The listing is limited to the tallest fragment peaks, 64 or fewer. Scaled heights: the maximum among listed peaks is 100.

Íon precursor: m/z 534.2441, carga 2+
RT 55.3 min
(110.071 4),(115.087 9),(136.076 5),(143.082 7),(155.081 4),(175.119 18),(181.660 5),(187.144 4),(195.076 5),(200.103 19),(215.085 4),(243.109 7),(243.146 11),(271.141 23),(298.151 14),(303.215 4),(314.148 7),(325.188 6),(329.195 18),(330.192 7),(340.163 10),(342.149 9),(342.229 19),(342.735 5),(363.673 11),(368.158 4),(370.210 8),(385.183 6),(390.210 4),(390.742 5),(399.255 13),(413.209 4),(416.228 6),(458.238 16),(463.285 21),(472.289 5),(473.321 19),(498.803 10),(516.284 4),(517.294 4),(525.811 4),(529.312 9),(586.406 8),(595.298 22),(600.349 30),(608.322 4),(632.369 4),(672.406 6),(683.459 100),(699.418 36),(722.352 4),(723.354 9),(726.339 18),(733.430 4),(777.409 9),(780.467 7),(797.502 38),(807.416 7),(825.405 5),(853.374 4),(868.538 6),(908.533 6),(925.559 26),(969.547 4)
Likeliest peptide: C[Pyro-carbamidomethyl]VVMHEGPR
Confidence in the match: 0.75
Competing matches: none of these (0.25)
Peak identities: y(1) (175.119), y(3) (329.195), y(4) (458.238), y(5) (595.298), y(5)++ (298.151), y(6) (726.339), y(6)++ (363.673), y(7) (825.405), y(7)++ (413.209), b(3) (342.149), a(2) (215.085), imm. H (110.071)

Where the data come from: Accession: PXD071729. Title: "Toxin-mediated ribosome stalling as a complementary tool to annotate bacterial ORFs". Sampled organism(s): Mycobacterium tuberculosis H37Rv. The study uses induction of the ribosome-stalling toxin VapC4 in Mycobacterium tuberculosis to find newly synthesized proteins and help annotate open reading frames. A vapC4 expression plasmid was induced (or not) with anhydrotetracycline in a parental strain and a vapBC4 deletion strain, and nascent proteins were labelled and enriched. For digestion, trypsin was used. MS used: Orbitrap Eclipse.